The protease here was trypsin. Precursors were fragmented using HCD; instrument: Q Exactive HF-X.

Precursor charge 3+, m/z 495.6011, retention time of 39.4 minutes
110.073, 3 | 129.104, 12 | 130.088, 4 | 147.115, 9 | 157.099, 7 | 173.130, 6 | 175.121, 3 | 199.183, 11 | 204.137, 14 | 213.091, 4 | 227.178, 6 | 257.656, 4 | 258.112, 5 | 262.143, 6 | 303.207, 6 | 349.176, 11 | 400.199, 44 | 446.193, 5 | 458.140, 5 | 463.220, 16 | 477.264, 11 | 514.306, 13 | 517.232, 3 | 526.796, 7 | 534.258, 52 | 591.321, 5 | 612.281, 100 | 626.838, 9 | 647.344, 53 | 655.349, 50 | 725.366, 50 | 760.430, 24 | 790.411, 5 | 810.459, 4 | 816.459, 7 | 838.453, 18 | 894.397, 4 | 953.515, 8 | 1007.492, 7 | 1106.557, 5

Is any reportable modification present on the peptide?
None.

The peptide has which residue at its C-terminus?
Lysine, symbol K.

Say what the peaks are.
y1 at 147.115; y2 at 262.143; y3 at 349.176; y4 at 463.220; y5 at 534.258; y6 at 647.344; y7 at 760.430; b4 at 400.199; b6 at 612.281; b7 at 725.366; b8 at 838.453; y1-18 at 129.104; y1-17 at 130.088; y4-17 at 446.193; y5-17 at 517.232; a8 at 810.459; internal IL-28 at 199.183; internal DP at 213.091; internal IL at 227.178

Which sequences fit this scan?
- RAGDPDILIANSDK (almost certain)

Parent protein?
UDP-glucose 4-epimerase (galE, A0AB35G1G7, Leuconostoc gelidum), residues 282 to 295 (other genes whose proteins hold it: 2).

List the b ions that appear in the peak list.
b4, b6, b7 and b8.

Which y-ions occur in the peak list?
y1, y2, y3, y4, y5, y6 and y7.